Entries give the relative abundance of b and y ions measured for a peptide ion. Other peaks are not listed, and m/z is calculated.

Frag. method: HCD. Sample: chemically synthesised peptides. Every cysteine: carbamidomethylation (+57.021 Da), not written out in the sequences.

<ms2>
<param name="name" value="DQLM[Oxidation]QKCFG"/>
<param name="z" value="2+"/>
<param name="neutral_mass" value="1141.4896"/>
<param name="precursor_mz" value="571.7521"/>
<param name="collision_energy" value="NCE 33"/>
<mz>223.108 244.093 357.177 380.687 383.138 393.667 450.209 460.702 504.212 511.233 514.239 632.271 639.292 760.366 786.327 899.411 920.396</mz>
<intensity>30 100 21 4 12 2 5 2 8 17 1 4 10 4 15 10 9</intensity>
<annotation>"y2" "b2" "b3" "b6++" "y3" "y6++" "y7++" "b7++" "b4" "y4" "y8++" "b5" "y5" "b6" "y6" "y7" "b7"</annotation>
</ms2>

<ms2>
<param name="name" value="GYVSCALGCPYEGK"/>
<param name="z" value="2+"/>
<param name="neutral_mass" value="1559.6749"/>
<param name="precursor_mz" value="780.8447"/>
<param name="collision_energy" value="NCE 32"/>
<mz>147.113 204.134 221.092 320.160 333.177 407.193 496.240 567.223 577.752 593.293 638.260 751.344 752.334 753.324 808.366 810.345 923.429 968.396 994.466 1154.497 1241.529 1340.597</mz>
<intensity>3 22 49 18 15 9 6 2 2 100 4 3 1 18 1 81 46 1 39 20 42 4</intensity>
<annotation>"y1" "y2" "b2" "b3" "y3" "b4" "y4" "b5" "y10++" "y5" "b6" "b7" "y13++" "y6" "b8" "y7" "y8" "b9" "y9" "y10" "y11" "y12"</annotation>
</ms2>

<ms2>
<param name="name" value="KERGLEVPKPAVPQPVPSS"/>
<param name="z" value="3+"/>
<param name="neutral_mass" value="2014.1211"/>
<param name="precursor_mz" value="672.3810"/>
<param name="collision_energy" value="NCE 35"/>
<mz>193.082 290.135 406.735 414.246 455.261 519.309 567.835 584.352 603.354 651.874 652.888 701.414 713.394 765.444 812.462 813.970 863.504 909.515 1037.610 1205.700 1304.769</mz>
<intensity>10 100 4 3 3 2 7 2 3 6 42 11 13 43 30 8 9 4 8 4 9</intensity>
<annotation>"y2" "y3" "b7++" "b3" "b8++" "b9++" "b10++" "b5" "b11++" "y13++" "b12++" "b13++" "b6" "b14++" "b7" "b15++" "b16++" "b8" "b9" "b11" "b12"</annotation>
</ms2>

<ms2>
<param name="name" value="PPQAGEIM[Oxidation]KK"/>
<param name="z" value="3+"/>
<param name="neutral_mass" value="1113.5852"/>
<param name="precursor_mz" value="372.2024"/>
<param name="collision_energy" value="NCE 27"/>
<mz>147.113 195.113 211.625 268.167 275.208 323.171 332.689 361.199 394.208 396.718 422.243 451.230 460.747 484.747 509.273 535.327 580.273 664.370 693.357 721.391 792.428 840.392 920.487</mz>
<intensity>9 3 1 16 10 22 1 4 17 5 25 23 7 1 100 16 44 4 5 10 24 1 4</intensity>
<annotation>"y1" "b2" "y3++" "y4++" "y2" "b3" "y5++" "y6++" "b4" "y7++" "y3" "b5" "y8++" "b9++" "y9++" "y4" "b6" "y5" "b7" "y6" "y7" "b8" "y8"</annotation>
</ms2>

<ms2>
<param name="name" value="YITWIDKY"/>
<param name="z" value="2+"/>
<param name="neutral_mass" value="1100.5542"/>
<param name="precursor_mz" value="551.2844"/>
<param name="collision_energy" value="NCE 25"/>
<mz>182.081 277.155 310.176 362.687 378.202 413.211 425.203 460.747 469.753 538.287 564.282 677.366 724.366 792.393 825.414 920.488 938.498</mz>
<intensity>8 30 6 1 8 6 8 2 1 14 2 2 17 2 100 3 7</intensity>
<annotation>"y1" "b2" "y2" "y5++" "b3" "y6++" "y3" "b7++" "y7++" "y4" "b4" "b5" "y5" "b6" "y6" "b7" "y7"</annotation>
</ms2>

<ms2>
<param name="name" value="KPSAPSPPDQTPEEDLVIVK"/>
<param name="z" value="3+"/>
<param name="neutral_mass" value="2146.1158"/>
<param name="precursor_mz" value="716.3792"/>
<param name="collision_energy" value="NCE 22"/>
<mz>147.113 226.155 246.181 313.187 333.184 359.265 381.711 384.224 439.224 458.334 503.254 521.295 553.777 568.309 571.418 571.819 602.304 635.848 665.362 666.825 686.445 731.346 741.888 788.860 790.414 815.487 833.930 845.402 877.441 882.457 894.936 944.530 951.478 1001.012 1005.500 1041.583 1106.548 1142.630 1270.689 1385.716 1482.769</mz>
<intensity>3 2 4 1 2 5 1 5 3 1 16 100 58 17 2 13 1 1 2 2 2 1 1 1 13 5 1 1 8 2 2 4 2 1 7 73 28 7 1 1 1</intensity>
<annotation>"y1" "b2" "y2" "b3" "b7++" "y3" "b8++" "b4" "b9++" "y4" "b10++" "y9++" "b11++" "b6" "y5" "y10++" "b12++" "y11++" "b7" "b13++" "y6" "b14++" "y13++" "b15++" "y14++" "y7" "y15++" "b16++" "b9" "y16++" "b17++" "y8" "b18++" "b19++" "b10" "y9" "b11" "y10" "y11" "y12" "y13"</annotation>
</ms2>

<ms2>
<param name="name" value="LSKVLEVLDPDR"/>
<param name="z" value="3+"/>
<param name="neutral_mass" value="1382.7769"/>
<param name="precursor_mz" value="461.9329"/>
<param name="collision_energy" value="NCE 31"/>
<mz>175.119 194.103 201.123 251.616 290.146 308.158 329.218 335.710 385.245 387.199 428.287 502.226 541.371 615.310 635.854 670.413 714.378 769.482 843.421 956.505</mz>
<intensity>17 8 8 3 2 1 1 3 1 100 4 32 4 23 3 19 5 16 3 3</intensity>
<annotation>"y1" "y3++" "b2" "y4++" "y2" "y5++" "b3" "b6++" "b7++" "y3" "b4" "y4" "b5" "y5" "y11++" "b6" "y6" "b7" "y7" "y8"</annotation>
</ms2>

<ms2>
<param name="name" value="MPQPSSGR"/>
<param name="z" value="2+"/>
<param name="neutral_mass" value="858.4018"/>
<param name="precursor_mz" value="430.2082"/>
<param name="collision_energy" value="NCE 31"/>
<mz>175.119 203.606 229.101 232.140 252.132 319.172 357.159 364.688 406.204 503.257 631.316 728.369</mz>
<intensity>2 1 3 2 4 3 10 13 11 100 14 20</intensity>
<annotation>"y1" "y4++" "b2" "y2" "y5++" "y3" "b3" "y7++" "y4" "y5" "y6" "y7"</annotation>
</ms2>